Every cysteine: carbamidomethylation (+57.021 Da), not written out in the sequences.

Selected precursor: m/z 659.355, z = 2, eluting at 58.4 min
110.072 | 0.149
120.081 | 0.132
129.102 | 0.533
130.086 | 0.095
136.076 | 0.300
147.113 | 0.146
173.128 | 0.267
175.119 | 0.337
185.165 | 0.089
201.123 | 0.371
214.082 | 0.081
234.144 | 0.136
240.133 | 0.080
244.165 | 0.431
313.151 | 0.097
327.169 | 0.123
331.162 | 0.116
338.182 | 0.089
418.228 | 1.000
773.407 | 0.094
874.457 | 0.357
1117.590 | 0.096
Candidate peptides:
1. ISGSVTNQLPSSK 99%
PTMs: none
Formula: C55H96N16O21
Share of listed intensity explained: 67%
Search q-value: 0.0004
Source protein: Uncharacterized protein (LOC100789105, I1MUU1)
Residues: 276-288
Residues the ladder does not order: I1-S2, G3-V5, N7-L9, P10-S11
Assignments:
m/z 418.228: y4+
m/z 129.102: y1-H2O+
m/z 201.123: b2+
m/z 874.457: y8+
m/z 173.128: a2+
m/z 147.113: y1+
m/z 234.144: y2+
m/z 327.169: b4-H2O+
m/z 331.162: internal SGSV
m/z 1117.590: y11+
m/z 130.086: y1-NH3+
m/z 773.407: y7+
m/z 240.133: b3-H2O+

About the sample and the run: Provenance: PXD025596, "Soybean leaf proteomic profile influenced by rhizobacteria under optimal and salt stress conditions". In terms of species, the sample is from Glycine max. Sample conditions: material: leaf; setting: growth chamber, vermiculite; time: 28 days after planting. Proteins were cut into peptides with trypsin. The experiment used Q Exactive HF as its mass spectrometer.